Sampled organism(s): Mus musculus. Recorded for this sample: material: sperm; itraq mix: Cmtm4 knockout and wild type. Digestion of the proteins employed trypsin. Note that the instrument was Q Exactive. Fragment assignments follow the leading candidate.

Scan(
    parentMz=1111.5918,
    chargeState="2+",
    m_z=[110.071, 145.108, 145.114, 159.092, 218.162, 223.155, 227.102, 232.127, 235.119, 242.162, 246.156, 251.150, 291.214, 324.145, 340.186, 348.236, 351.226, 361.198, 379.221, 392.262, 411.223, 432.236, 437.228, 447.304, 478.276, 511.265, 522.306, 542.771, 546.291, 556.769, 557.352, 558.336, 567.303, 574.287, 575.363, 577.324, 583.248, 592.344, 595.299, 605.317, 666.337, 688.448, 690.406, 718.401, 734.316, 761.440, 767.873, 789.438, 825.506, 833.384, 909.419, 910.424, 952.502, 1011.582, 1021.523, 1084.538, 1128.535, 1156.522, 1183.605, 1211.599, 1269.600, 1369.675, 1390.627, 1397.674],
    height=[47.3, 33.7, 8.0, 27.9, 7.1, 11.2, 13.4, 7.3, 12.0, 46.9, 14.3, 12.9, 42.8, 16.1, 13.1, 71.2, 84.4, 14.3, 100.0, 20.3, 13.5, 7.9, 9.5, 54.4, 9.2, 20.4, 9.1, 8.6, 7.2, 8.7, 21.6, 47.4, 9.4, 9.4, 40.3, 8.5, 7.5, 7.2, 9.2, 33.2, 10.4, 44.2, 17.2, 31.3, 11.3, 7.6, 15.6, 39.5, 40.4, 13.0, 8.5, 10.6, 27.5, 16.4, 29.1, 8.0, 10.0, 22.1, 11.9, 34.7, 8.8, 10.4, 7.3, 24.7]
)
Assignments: 291.21 [y1], 348.24 [y2], 447.30 [y3], 575.36 [y4], 688.45 [y5], 825.51 [y6], 1011.58 [y7], 242.16 [b1], 379.22 [b2], 605.32 [b4], 718.40 [b5], 789.44 [b6], 952.50 [b7], 556.77 [b8++], 1211.60 [b9], 1397.67 [b10], 767.87 [b11++], 557.35 [y4-H2O], 558.34 [y4-NH3], 351.23 [a2], 577.32 [a4], 690.41 [a5], 761.44 [a6], 1183.61 [a9], 1369.68 [a10], 223.16 [internal-HI-CO], 227.10 [internal-PE], 235.12 [internal-HP], 251.15 [internal-HI], 324.15 [internal-WH], 340.19 [internal-PEL], 411.22 [internal-PELA], 437.23 [internal-WHI], 478.28 [internal-HIQV], 574.29 [internal-PELAY], 583.25 [internal-C[Carbamidomethyl]VWH], 734.32 [internal-PELAYC[Carbamidomethyl]], 110.07 [Imm-H], 159.09 [Imm-W], 145.11 [intact tag]
First choice: [iTRAQ4plex]-PHPELAYC[Carbamidomethyl]VWHIQVGK[iTRAQ4plex] (99%)
Modified residues: an iTRAQ 4-plex tag on the N-terminus, carbamidomethylation on C8 and an iTRAQ 4-plex tag on K16 | Molecular formula: C98[13C]6H156N26[15N]2O24S | Calculated mass: 2221.1710 Da | Precursor mass error: -0.9 ppm | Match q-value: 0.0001 | Protein's organism: Mus musculus | Neutral mass: 2221.169 Da